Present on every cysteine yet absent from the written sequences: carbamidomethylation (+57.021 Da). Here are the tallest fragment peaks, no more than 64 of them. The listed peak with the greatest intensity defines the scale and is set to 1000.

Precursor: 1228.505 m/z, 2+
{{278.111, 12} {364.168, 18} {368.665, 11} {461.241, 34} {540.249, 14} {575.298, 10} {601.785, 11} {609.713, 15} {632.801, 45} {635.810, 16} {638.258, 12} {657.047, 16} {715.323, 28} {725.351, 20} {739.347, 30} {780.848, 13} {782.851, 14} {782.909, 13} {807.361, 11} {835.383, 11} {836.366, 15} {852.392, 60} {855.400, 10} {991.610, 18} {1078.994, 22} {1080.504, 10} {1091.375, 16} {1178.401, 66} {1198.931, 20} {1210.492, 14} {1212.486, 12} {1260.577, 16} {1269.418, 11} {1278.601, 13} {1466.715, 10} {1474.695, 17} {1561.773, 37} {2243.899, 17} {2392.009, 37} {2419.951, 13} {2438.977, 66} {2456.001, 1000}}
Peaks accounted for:
461.241,b4
852.392,b7
1091.375,y8
1178.401,y9
1260.577,b11-H2O
1278.601,b11
2456.001,p
Putative IDs:
#1 TIM[+15.9949]VNYNPETVSTDYDM[+15.9949]CDR - weak, 60%

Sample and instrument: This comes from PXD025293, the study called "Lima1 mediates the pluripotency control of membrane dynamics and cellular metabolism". The biological material was derived from Mus musculus. Conditions of this sample: treatment: proximity-dependent biotinylation of Lima1 interactors; extract: anti-biotin antibody enrichment of biotinylated peptides. Enzyme: trypsin. Instrument = timsTOF Pro. Processing: isotope clusters collapsed and converted to charge 1; other peaks left as measured.